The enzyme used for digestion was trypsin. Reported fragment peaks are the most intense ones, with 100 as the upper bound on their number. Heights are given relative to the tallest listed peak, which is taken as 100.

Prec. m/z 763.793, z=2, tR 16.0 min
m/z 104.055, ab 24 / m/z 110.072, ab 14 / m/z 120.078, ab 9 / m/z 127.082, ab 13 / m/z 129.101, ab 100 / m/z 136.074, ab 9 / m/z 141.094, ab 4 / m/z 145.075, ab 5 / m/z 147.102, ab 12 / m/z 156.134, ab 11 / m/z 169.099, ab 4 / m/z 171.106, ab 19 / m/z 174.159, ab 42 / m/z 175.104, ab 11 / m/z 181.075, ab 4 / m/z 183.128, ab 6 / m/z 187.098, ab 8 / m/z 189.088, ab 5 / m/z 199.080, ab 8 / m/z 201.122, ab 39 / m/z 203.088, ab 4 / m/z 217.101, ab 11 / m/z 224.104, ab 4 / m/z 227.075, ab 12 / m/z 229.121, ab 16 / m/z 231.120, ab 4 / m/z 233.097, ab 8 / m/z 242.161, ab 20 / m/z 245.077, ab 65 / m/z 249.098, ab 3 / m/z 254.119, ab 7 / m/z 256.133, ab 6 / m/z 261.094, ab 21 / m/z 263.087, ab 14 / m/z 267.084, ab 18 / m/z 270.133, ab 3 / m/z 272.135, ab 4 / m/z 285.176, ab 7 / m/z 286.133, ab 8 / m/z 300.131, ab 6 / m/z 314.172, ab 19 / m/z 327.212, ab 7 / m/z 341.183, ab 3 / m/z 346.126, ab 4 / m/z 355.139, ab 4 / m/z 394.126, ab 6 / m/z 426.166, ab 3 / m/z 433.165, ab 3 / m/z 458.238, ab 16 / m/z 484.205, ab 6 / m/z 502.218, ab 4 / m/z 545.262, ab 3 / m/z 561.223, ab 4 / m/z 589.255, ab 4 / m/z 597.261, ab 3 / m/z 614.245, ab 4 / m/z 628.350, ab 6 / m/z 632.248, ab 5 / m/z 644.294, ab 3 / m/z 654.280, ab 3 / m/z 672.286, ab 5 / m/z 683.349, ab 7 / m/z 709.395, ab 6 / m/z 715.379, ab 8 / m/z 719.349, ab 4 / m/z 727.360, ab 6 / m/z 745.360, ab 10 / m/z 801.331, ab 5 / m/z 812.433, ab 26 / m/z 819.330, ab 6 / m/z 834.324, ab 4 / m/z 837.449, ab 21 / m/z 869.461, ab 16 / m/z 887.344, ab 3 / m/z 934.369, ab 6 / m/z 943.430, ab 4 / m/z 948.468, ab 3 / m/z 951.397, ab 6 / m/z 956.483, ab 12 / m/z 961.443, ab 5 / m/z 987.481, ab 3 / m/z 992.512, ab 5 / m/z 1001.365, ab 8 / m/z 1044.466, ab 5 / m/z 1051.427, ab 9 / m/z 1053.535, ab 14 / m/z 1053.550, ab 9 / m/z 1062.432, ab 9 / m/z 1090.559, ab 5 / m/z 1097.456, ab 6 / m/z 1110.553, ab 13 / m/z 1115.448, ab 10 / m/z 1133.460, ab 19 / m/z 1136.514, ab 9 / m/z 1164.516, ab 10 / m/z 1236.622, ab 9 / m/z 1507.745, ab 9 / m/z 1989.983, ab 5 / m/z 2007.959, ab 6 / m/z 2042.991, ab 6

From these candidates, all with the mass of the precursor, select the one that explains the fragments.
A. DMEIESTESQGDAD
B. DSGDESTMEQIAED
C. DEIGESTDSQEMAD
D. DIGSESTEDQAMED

D

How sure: secure
Annotated peaks:
104.055 → immonium M
201.122 → a2
229.121 → b2
245.077 → y2-H2O
263.087 → y2
346.126 → internal TED
394.126 → y3
484.205 → b5-H2O
502.218 → b5
589.255 → b6
672.286 → b7-H2O
801.331 → b8-H2O
819.330 → b8
934.369 → b9
1062.432 → b10
1115.448 → b11-H2O
1133.460 → b11